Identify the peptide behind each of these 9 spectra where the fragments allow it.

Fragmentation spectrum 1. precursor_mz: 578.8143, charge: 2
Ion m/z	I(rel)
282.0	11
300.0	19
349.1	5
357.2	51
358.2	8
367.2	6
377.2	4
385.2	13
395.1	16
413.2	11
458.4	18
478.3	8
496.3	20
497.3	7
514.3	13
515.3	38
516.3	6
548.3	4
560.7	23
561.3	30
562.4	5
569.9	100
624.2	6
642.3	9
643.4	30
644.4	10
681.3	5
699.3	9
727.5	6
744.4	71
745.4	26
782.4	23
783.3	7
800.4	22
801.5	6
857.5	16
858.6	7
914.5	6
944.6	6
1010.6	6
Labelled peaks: 282.0 is b3-H2O | 300.0 is b3 | 357.2 is y3 | 358.2 is y3 isotope | 385.2 is a4 | 395.1 is b4-H2O | 413.2 is b4 | 458.4 is y4 | 496.3 is b5-H2O | 514.3 is b5 | 515.3 is y5 | 516.3 is y5 isotope | 569.9 is parent-H2O^2 | 624.2 is b6-H2O | 642.3 is b6 | 643.4 is y6 | 644.4 is y6 isotope | 681.3 is b7-H2O | 699.3 is b7 | 727.5 is y7-NH3 | 744.4 is y7 | 745.4 is y7 isotope | 782.4 is b8-H2O | 800.4 is b8 | 801.5 is b8 isotope | 857.5 is y8 | 858.6 is y8 isotope | 944.6 is y9 | 1010.6 is b10
Candidate peptides:
- (+26.02)-EGSITQGTPLK (prob. 90%)
Share of listed intensity explained: 85%

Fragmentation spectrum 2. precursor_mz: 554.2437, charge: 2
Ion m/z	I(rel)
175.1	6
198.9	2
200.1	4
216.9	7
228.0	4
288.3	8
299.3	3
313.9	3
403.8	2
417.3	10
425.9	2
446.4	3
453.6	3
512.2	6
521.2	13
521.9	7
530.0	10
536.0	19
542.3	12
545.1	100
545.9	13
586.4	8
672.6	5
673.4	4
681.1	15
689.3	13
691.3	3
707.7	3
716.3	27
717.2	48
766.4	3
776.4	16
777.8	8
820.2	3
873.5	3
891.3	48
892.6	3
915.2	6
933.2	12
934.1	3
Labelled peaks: 175.1 is y1 | 198.9 is b2-H2O | 216.9 is b2 | 288.3 is y2 | 313.9 is b3-H2O | 417.3 is y3 | 446.4 is y7^2 | 545.1 is parent-H2O^2 | 689.3 is y5 | 691.3 is b6 | 776.4 is y6 | 820.2 is b7 | 873.5 is y7-H2O | 891.3 is y7 | 933.2 is b8 | 934.1 is b8 isotope
Candidate peptides:
- DTDSE(+14.02)EEIR (prob. 45%)
- DTDSEE(+14.02)EIR (prob. 45%)
These differ only in where the modification sits.

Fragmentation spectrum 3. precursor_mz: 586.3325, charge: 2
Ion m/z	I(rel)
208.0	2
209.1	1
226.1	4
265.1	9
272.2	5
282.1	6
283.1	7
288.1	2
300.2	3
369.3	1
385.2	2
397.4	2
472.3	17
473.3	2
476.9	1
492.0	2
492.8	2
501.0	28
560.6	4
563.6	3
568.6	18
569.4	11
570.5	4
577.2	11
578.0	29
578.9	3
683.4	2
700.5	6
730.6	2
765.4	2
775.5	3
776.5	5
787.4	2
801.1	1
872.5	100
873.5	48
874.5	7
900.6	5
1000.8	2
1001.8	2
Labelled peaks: 282.1 is b3-H2O | 283.1 is b3-NH3 | 300.2 is b3 | 472.3 is y4 | 473.3 is y4 isotope | 501.0 is y8^2 | 577.2 is parent-H2O^2 | 683.4 is b6-NH3 | 700.5 is b6 | 775.5 is y6 | 787.4 is b7 | 872.5 is y7 | 873.5 is y7 isotope | 900.6 is b8
Candidate peptides:
- GNKPW(+3.99)ISLPR (prob. 90%)
Share of listed intensity explained: 65%

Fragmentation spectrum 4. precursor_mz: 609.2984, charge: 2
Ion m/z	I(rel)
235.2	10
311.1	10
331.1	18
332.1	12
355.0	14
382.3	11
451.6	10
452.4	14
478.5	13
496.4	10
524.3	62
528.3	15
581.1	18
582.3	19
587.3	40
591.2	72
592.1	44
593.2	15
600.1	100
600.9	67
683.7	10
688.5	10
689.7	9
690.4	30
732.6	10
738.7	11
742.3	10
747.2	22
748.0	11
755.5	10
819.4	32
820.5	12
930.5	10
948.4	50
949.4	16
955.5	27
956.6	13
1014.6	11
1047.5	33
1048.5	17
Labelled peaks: 382.3 is b4-NH3 | 524.3 is y9^2 | 528.3 is b5 | 591.2 is y5 | 600.1 is parent-H2O^2 | 690.4 is y6 | 742.3 is b7 | 819.4 is y7 | 820.5 is y7 isotope | 948.4 is y8 | 949.4 is y8 isotope | 1014.6 is b9 | 1047.5 is y9 | 1048.5 is y9 isotope
Candidate peptides:
- VAVEEVDE(+14.02)EGK (prob. 45%)
- VAVEEVDEE(+14.02)GK (prob. 45%)
These differ only in where the modification sits.

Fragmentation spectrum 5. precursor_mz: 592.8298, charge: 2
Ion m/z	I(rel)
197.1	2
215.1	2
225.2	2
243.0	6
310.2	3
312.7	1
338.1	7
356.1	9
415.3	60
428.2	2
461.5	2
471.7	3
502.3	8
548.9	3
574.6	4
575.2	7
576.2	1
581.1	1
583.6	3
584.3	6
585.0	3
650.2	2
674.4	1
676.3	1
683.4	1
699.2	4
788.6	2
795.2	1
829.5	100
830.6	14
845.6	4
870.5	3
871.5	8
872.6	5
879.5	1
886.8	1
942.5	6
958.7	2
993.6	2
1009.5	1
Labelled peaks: 215.1 is a2 | 225.2 is b2-H2O | 356.1 is b3 | 415.3 is y7^2 | 471.7 is y8^2 | 502.3 is y4 | 829.5 is y7 | 830.6 is y7 isotope | 942.5 is y8
Candidate peptides:
- ELIPTEE(+14.02)ALR (prob. 35%)

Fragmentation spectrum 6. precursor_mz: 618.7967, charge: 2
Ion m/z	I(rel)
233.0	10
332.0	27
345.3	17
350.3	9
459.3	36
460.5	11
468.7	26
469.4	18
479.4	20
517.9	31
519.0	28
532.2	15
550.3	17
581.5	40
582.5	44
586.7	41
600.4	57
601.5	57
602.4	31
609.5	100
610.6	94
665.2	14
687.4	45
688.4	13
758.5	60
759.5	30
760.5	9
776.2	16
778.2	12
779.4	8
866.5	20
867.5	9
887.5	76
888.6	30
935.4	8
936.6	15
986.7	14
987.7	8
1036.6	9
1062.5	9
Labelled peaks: 233.0 is b2-H2O | 345.3 is y3 | 350.3 is b3 | 459.3 is y4 | 479.4 is b4 | 532.2 is b5-H2O | 550.3 is b5 | 609.5 is parent-H2O^2 | 687.4 is y6 | 688.4 is y6 isotope | 758.5 is y7 | 759.5 is y7 isotope | 887.5 is y8 | 888.6 is y8 isotope | 986.7 is y9 | 987.7 is y9 isotope | 1062.5 is b10
Candidate peptides:
- M(+31.99)SVEADINGLR (prob. 90%)
Share of listed intensity explained: 45%

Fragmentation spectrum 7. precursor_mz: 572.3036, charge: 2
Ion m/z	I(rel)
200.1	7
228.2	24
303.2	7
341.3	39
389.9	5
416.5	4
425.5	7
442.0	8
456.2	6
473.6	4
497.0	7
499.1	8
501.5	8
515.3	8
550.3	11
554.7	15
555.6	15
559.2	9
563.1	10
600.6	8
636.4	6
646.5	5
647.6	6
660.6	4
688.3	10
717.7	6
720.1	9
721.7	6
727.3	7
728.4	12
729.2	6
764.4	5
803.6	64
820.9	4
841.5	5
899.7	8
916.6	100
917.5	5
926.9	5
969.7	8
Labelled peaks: 200.1 is a2 | 228.2 is b2 | 303.2 is y2 | 341.3 is b3 | 416.5 is y3 | 456.2 is b4 | 515.3 is y8^2 | 559.2 is y4 | 563.1 is parent-H2O^2 | 688.3 is y5 | 728.4 is b6 | 729.2 is b6 isotope | 803.6 is y6 | 841.5 is b7 | 916.6 is y7 | 917.5 is y7 isotope | 969.7 is b8
Candidate peptides:
- NLLDEE(+14.02)LQR (prob. 75%)
- NLLDE(+14.02)ELQR (prob. 15%)
These differ only in where the modification sits.

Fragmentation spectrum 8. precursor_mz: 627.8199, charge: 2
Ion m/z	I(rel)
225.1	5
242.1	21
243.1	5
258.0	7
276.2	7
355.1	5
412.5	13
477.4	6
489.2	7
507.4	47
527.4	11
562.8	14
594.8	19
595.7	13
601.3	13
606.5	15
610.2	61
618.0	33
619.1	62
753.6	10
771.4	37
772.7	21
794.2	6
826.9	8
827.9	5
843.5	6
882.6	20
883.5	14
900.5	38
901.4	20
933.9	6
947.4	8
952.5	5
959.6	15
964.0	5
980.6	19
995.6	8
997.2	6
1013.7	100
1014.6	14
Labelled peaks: 225.1 is b2-NH3 | 242.1 is b2 | 355.1 is b3 | 412.5 is y3 | 507.4 is y8^2 | 527.4 is y4 | 619.1 is parent-H2O^2 | 753.6 is y6-H2O | 771.4 is y6 | 843.5 is b7 | 882.6 is y7-H2O | 883.5 is y7-H2O isotope | 900.5 is y7 | 901.4 is y7 isotope | 952.5 is a8 | 980.6 is b8 | 995.6 is y8-H2O | 1013.7 is y8 | 1014.6 is y8 isotope
Candidate peptides:
- LQLEE(+14.02)TDHQK (prob. 85%)
Share of listed intensity explained: 62%

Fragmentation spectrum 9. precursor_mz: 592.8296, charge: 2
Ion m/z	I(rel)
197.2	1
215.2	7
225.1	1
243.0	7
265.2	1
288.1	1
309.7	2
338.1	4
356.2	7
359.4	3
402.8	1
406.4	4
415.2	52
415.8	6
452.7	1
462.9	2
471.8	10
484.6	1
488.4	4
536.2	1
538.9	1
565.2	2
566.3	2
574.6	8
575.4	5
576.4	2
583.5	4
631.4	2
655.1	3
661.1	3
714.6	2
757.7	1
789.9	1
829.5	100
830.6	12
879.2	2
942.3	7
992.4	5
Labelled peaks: 215.2 is a2 | 243.0 is b2 | 338.1 is b3-H2O | 356.2 is b3 | 359.4 is y3 | 406.4 is y7-H2O^2 | 415.2 is y7^2 | 471.8 is y8^2 | 488.4 is y4 | 631.4 is y5 | 829.5 is y7 | 830.6 is y7 isotope | 992.4 is b9-H2O
Candidate peptides:
- ELIPTE(+14.02)EALR (prob. 70%)
- ELIPTEE(+14.02)ALR (prob. 20%)
These differ only in where the modification sits.

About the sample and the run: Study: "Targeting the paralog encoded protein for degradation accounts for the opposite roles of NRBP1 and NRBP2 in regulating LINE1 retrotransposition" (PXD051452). Sample from Homo sapiens. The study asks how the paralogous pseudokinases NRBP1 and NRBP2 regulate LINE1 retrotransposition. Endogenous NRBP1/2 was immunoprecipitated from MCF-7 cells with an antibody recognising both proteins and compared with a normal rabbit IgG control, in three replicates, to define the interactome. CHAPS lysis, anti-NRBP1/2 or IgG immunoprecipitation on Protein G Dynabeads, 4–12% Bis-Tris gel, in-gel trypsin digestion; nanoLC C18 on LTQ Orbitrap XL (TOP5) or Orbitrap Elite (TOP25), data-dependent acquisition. Peptides were generated by digestion with trypsin. The fragment scans are low resolution (about ±0.5 m/z).